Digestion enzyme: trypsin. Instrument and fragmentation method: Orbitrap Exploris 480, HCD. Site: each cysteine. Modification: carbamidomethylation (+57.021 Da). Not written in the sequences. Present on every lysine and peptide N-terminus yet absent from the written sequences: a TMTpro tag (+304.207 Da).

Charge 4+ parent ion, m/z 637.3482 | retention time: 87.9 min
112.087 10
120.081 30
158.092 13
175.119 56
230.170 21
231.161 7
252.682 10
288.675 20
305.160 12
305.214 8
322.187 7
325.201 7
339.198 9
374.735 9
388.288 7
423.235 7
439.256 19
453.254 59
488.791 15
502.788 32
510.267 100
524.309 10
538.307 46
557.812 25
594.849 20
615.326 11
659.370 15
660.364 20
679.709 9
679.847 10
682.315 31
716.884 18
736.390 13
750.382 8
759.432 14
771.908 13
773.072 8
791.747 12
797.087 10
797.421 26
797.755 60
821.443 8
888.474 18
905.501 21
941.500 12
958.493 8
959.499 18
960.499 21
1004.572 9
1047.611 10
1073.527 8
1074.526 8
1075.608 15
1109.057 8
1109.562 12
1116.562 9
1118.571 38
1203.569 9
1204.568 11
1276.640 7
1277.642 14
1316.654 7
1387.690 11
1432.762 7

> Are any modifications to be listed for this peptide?
Nope.

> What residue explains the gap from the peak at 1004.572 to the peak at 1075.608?
Subtraction gives 71.036, which matches the residue mass of alanine (A) (71.037).

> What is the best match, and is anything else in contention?
RDTVEVALEDKGDSTFR, near certain, 99%

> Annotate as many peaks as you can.
y4 at 510.267, b5(2+) at 453.254, y1 at 175.119, b7(2+) at 538.307, b6(2+) at 502.788, y6 at 682.315, imm(F) at 120.081, y7(2+) at 557.812, b5 at 905.501, b2(2+) at 288.675, b8(2+) at 594.849, b3-17 at 660.364, b5-17 at 888.474, b10(2+) at 716.884, b9(2+) at 659.370, b7 at 1075.608, b4-17 at 759.432, y1-17 at 158.092, y10(2+) at 736.390, y11(2+) at 771.908, y2-17 at 305.160, y8(2+) at 615.326, imm(R-17) at 112.087, y9(2+) at 679.847, a7 at 1047.611, b13(3+) at 679.709, b6 at 1004.572, b3(2+) at 339.198, cleaved tag at 305.214, y12(2+) at 821.443, y2 at 322.187, y3 at 423.235, b1(2+) at 231.161, b10 at 1432.762

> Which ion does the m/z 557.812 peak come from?
The peak at m/z 557.812 is the ion y7(2+), which here means the last 7 residues (KGDSTFR), charge 2+.

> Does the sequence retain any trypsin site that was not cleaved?
The number of missed sites is 2: after R1 and K11.

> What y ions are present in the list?
y1, y2, y3, y4, y6, y7, y8, y9, y10, y11 and y12.